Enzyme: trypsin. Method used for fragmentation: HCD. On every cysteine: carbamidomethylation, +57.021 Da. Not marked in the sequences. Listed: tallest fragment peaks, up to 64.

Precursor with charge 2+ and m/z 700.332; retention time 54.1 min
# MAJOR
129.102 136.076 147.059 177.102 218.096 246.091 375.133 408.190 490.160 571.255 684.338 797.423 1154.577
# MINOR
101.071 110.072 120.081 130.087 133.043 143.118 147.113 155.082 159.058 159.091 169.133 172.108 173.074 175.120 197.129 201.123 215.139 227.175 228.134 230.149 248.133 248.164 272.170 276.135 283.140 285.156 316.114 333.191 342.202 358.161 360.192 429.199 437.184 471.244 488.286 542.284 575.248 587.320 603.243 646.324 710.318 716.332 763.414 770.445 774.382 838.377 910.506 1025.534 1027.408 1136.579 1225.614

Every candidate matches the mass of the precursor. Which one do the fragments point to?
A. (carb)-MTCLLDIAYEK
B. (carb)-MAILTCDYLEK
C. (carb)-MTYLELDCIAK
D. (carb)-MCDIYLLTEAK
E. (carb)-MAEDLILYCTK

Selected: E, (carb)-MAEDLILYCTK.

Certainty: near certain
Fragment annotation: {"147.113": "y1", "248.164": "y2", "408.190": "y3", "571.255": "y4", "684.338": "y5", "797.423": "y6", "910.506": "y7", "1025.534": "y8", "1154.577": "y9", "1225.614": "y10", "246.091": "b2", "375.133": "b3", "490.160": "b4", "603.243": "b5", "716.332": "b6", "129.102": "y1-H2O", "130.087": "y1-NH3", "230.149": "y2-H2O", "147.059": "a1", "218.096": "a2", "575.248": "a5", "227.175": "LI internal", "316.114": "AED internal", "342.202": "DLI internal", "358.161": "EDL internal", "429.199": "AEDL internal", "437.184": "LYC internal", "471.244": "EDLI internal", "133.043": "imm C(cam)", "136.076": "imm Y"}